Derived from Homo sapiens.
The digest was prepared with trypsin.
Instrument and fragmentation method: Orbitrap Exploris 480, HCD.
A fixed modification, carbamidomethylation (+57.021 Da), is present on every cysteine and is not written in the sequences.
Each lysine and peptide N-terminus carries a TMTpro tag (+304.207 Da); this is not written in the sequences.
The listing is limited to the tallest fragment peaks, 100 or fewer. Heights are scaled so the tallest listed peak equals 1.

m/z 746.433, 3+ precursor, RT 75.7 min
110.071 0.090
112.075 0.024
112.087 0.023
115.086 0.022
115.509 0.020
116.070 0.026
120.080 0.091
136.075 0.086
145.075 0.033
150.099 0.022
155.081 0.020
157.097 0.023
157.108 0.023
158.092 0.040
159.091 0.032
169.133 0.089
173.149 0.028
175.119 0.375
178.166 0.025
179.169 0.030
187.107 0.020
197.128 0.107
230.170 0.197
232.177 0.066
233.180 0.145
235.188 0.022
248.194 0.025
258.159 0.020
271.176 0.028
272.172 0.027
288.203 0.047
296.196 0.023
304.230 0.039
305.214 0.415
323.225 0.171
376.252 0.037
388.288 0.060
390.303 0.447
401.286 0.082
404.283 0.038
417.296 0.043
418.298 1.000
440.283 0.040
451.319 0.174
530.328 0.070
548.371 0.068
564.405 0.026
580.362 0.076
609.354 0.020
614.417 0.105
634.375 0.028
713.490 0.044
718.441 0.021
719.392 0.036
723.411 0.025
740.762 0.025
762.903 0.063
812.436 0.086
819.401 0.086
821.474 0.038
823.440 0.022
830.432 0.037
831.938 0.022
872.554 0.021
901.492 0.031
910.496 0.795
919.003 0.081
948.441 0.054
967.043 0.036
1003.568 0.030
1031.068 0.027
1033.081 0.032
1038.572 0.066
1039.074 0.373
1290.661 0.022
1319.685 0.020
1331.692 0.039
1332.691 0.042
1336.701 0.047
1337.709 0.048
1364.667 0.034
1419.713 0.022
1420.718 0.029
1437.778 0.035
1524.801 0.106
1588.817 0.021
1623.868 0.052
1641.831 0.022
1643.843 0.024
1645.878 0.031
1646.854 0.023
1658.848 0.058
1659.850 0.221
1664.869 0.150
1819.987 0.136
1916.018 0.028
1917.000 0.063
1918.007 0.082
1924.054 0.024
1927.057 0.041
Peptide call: IPVVSGKECEEIIR
ID confidence: 99%
PTMs: only the fixed ones
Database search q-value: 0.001
Protein: Fibrinogen beta chain (FGB, P02675)
Protein's organism: Homo sapiens
Peptide ends: one end was not made by the enzyme
Annotation: 112.09 immonium R-NH3, 157.11 y1-H2O, 158.09 y1-NH3, 169.13 int. PV-CO, 175.12 y1, 187.11 int. VS, 197.13 int. PV, 271.18 y2-NH3, 288.20 y2, 296.20 int. PVV, 305.21 whole tag, 390.30 a1, 401.29 y3, 418.30 b1, 530.33 y4, 614.42 b3, 713.49 b4, 719.39 y9^2, 740.76 prec-NH3^3, 762.90 y10^2, 812.44 y11^2, 819.40 y6, 872.55 int. PVVSGK, 901.49 y13-H2O^2, 910.50 y13^2, 919.00 b11^2, 948.44 y7, 1437.78 y9, 1524.80 y10, 1623.87 y11, 1819.99 y13